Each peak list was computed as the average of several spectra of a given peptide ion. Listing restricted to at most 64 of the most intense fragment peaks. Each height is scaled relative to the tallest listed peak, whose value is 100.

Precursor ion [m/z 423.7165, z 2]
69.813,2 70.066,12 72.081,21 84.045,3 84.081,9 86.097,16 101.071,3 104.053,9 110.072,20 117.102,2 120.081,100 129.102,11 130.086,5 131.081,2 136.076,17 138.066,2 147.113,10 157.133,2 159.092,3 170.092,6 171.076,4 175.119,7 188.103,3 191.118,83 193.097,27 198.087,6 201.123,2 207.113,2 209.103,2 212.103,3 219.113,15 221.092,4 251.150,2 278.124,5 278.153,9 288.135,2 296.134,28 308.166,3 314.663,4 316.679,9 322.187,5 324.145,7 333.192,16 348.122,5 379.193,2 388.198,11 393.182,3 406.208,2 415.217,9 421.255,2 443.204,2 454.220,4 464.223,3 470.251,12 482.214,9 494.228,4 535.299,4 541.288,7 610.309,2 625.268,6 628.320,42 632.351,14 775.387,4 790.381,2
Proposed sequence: AFSAHWK, probability 99%
Modifications: none
Chemical formula: C41H55N11O9
Theoretical neutral mass: 845.4184 Da
Explained intensity: 64%
Bonds covered: 6 of 6
Source protein: Sulfate-binding protein (sbp, P0AG78)
Organism: Escherichia coli
Peak assignments: y_1+ 147.113, y_2+ 333.192, y_3+ 470.251, y_4+ 541.288, y_5+ 628.320, y_5++ 314.663, y_6+ 775.387, y_6++ 388.198, b_2+ 219.113, y_1-H2O+ 129.102, y_1-NH3+ 130.086, y_5-H2O+ 610.309, y_6-H2O++ 379.193, b_3-H2O+ 288.135, a_2+ 191.118, a_3+ 278.153, internal AH 209.103, internal SAH-H2O 278.124, internal SAH 296.134, internal HW 324.145, internal FSAH 443.204, internal SAHW 482.214, immonium K-NH3 84.081, immonium H 110.072, immonium F 120.081, immonium W 159.092

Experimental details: The biological material was derived from Escherichia coli. Method used for fragmentation: HCD.